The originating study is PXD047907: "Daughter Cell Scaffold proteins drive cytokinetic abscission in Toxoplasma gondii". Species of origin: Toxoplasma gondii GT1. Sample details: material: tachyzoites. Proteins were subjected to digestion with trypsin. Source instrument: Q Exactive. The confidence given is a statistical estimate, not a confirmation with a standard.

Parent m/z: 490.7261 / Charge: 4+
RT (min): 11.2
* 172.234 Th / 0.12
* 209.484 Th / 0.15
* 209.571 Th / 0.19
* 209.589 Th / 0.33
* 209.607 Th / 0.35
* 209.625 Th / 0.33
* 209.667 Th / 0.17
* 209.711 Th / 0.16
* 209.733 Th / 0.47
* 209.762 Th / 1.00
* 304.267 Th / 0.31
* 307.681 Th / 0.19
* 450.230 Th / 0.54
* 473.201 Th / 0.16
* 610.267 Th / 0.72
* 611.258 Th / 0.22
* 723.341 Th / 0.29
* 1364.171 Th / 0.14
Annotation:
| m/z | ion |
|---|---|
| 450.230 | y4 |
| 610.267 | y5 +C(cam) |
| 723.341 | y6 +L |
Best match: EGKAPHESGQSELC(cam)SSTR [0.60]
Neutral mass: 1958.875 Da